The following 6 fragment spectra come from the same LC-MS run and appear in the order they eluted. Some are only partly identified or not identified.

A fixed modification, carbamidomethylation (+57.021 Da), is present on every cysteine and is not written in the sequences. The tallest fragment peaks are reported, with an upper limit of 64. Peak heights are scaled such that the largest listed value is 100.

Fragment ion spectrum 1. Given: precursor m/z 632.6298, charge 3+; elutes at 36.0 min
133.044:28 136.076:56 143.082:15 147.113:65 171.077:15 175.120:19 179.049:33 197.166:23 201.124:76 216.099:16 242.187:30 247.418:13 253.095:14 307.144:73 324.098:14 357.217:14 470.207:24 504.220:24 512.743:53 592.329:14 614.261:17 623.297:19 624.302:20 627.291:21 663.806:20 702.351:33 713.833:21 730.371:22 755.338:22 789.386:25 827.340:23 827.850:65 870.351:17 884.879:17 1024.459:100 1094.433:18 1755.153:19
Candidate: KLDSTNAASHDGEVYCK via the M+1 peak, probability 99%
Modifications: only the fixed ones
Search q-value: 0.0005
Residues the ladder does not order: K1-L2, S4-A7, A8-S9, G12-E13
Ions assigned: {"y1": 147.113, "y2": 307.144, "y3": 470.207, "y6": 755.338, "y7": 870.351, "y8++": 504.220, "y15++": 827.340, "b2": 242.187, "b3": 357.217, "b7": 730.371, "b13++": 663.806, "C(cam) immonium": 133.044, "Y immonium": 136.076}

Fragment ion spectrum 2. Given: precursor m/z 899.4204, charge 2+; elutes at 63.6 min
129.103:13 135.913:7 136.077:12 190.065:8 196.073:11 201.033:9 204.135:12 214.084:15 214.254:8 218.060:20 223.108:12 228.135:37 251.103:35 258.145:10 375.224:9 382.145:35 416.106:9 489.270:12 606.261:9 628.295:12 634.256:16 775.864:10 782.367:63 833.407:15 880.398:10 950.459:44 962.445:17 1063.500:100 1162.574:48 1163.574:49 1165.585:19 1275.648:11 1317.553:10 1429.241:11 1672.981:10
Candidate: GCSTDLVTETDQNVEK via the M+2 peak, probability 90%
Modifications: only the fixed ones
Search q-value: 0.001
Residues the ladder does not order: G1-C2, S3-D5, T10-Q12, V14-K16
Ions assigned: {"y3": 375.224, "y4": 489.270, "y7": 833.407, "y8": 962.445, "y9": 1063.500, "y10": 1162.574, "y11": 1275.648, "b2": 218.060, "b6": 634.256, "y1-H2O": 129.103, "y2-H2O": 258.145, "a2": 190.065, "a6": 606.261, "y10 isotope": 1163.574}

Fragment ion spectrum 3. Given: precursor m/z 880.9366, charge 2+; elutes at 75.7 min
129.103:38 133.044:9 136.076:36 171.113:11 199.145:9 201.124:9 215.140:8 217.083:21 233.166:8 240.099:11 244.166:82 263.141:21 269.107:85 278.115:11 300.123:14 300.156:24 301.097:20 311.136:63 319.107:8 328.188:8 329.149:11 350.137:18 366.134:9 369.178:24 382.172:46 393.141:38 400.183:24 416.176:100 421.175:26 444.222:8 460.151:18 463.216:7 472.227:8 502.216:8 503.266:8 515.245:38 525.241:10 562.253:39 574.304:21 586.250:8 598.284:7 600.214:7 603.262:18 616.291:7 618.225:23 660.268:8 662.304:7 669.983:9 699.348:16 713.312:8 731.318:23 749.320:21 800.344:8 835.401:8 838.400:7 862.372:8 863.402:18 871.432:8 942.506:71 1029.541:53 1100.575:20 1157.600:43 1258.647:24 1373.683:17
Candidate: IGSEDTGASPASIACVPK via the M+1 peak, probability 99%
Modifications: only the fixed ones
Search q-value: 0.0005
Residues the ladder does not order: I1-G2, S3-E4, P10-I13, C15-V16, P17-K18
Ions assigned: {"y2": 244.166, "y4": 503.266, "y5": 574.304, "y9": 942.506, "y10": 1029.541, "y11": 1100.575, "y12": 1157.600, "y13": 1258.647, "y14": 1373.683, "b2": 171.113, "b5": 502.216, "b6": 603.262, "b8": 731.318, "y1-H2O": 129.103, "b4-H2O": 369.178, "b8-H2O": 713.312, "b9-H2O": 800.344, "precursor-H2O++": 871.432, "C(cam) immonium": 133.044}

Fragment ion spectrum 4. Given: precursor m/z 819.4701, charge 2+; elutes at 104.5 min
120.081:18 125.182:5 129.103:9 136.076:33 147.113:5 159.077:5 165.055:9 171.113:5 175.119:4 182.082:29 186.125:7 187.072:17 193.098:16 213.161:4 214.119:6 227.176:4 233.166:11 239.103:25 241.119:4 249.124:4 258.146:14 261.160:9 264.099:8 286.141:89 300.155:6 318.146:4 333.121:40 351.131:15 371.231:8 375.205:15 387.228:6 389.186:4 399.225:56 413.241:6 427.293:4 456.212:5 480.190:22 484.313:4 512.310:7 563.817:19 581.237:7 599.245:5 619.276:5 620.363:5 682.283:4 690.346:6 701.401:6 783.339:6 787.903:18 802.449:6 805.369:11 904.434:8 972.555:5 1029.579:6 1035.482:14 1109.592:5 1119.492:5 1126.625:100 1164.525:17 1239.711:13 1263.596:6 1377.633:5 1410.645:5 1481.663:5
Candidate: DAVILPGGLTGAQNLAK, probability 99%
Modifications: none
Precursor mass error: +6.6 ppm
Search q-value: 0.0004
Residues the ladder does not order: D1-A2, G8-L9, G11-A16
Ions assigned: {"y1": 147.113, "y7": 701.401, "y8": 802.449, "y10": 972.555, "y11": 1029.579, "y12": 1126.625, "y12++": 563.817, "y13": 1239.711, "y13++": 620.363, "b2": 187.072, "b3": 286.141, "b4": 399.225, "b5": 512.310, "y1-H2O": 129.103, "y12-NH3": 1109.592, "a2": 159.077, "a3": 258.146, "a4": 371.231, "a5": 484.313, "internal AV": 171.113, "internal VI": 213.161, "internal IL": 227.176}

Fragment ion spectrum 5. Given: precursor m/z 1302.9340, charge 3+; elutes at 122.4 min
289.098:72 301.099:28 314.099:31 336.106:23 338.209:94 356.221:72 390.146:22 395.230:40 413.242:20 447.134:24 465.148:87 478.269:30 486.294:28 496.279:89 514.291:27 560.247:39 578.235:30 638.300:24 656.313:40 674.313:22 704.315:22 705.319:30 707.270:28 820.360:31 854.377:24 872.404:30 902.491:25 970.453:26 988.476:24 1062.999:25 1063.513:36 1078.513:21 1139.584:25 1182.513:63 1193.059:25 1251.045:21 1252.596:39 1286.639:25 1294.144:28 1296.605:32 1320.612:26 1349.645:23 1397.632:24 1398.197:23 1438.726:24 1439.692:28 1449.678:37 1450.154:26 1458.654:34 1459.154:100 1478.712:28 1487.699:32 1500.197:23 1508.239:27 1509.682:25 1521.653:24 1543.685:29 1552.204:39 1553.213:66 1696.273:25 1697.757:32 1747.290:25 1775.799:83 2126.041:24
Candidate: EILGTCQSVGCTVDGMAPHDVIDKIN(+0.98)SGEIEIEDSD via the M+2 peak, probability 75%; EILGTCQSVGCTVDGMAPHDVIDKINSGEIEIEDSD via the M+3 peak, probability 10%
The extra dalton could be deamidation or an isotope peak.
Ions assigned (best match): {"y3": 336.106, "y4": 465.148, "y5": 578.235, "y6": 707.270, "y7": 820.360, "y13": 1449.678, "y19++": 1063.513, "y22++": 1193.059, "y27++": 1459.154, "y29++": 1552.204, "y31++": 1696.273, "b3": 356.221, "b4": 413.242, "b5": 514.291, "b6": 674.313, "b9": 988.476, "b27++": 1450.154, "b28++": 1478.712, "y4-H2O": 447.134, "y28-NH3++": 1500.197, "y29-NH3++": 1543.685, "b3-H2O": 338.209, "b4-H2O": 395.230, "b5-H2O": 496.279, "b6-H2O": 656.313, "b8-NH3": 872.404, "b9-H2O": 970.453, "b26-H2O++": 1397.632, "a5": 486.294, "precursor-NH3+++": 1296.605, "internal CQ": 289.098, "internal TCQ": 390.146}

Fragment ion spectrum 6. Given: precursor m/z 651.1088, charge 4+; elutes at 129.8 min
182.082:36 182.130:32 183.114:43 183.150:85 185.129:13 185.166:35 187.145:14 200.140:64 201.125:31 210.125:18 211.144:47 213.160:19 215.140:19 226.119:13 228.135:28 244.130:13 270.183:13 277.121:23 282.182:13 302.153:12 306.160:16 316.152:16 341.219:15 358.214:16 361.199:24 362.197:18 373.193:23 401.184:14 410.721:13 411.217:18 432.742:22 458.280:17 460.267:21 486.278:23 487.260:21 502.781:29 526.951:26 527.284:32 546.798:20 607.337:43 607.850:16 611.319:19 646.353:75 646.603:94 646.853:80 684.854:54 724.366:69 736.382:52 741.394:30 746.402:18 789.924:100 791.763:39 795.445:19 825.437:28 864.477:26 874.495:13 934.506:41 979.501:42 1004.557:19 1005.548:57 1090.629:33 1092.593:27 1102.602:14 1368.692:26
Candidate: QVIDREPLAPIFELDKEFVWR via the M+1 peak, probability 99%
Modifications: none
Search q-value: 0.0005
Residues the ladder does not order: Q1-V2, D4-E6, P7-L8, P10-I11, W20-R21
Ions assigned: {"y2": 361.199, "y3": 460.267, "y4": 607.337, "y5": 736.382, "y6": 864.477, "y6++": 432.742, "y7": 979.501, "y8": 1092.593, "y8++": 546.798, "y9++": 611.319, "y10": 1368.692, "y10++": 684.854, "y12++": 789.924, "y12+++": 526.951, "y13++": 825.437, "y19+++": 791.763, "b2": 228.135, "b3": 341.219, "b6": 741.394, "b2-H2O": 210.125, "b6-NH3": 724.366, "b6-H2O++": 362.197, "b7-H2O++": 410.721, "b7-NH3++": 411.217, "b8-NH3": 934.506, "b9-H2O": 1004.557, "b9-NH3": 1005.548, "b9-H2O++": 502.781, "b10-NH3": 1102.602, "b11-H2O++": 607.850, "b13-NH3++": 746.402, "a2": 200.140, "precursor-H2O++++": 646.353, "precursor-NH3++++": 646.603, "internal PL-CO": 183.150, "internal LA": 185.129, "internal VI-CO": 185.166, "internal PL": 211.144, "internal VI": 213.160, "internal DK": 244.130, "internal FE": 277.121, "internal PLA": 282.182, "internal PIF": 358.214, "internal PIFE": 487.260, "y12+++ isotope": 527.284, "precursor-NH3++++ isotope": 646.853}

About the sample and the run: Biological source: Nematostella vectensis. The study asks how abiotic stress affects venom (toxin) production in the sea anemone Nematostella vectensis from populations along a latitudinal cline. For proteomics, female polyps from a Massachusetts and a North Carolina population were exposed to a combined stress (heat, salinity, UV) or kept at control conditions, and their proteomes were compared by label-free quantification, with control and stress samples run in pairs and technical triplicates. Sample conditions: material: whole polyps (3 females pooled); strain: North Carolina population; treatment: control (20 °C, normal conditions). Digest: trypsin. Instrument: Q Exactive (fragmentation by HCD).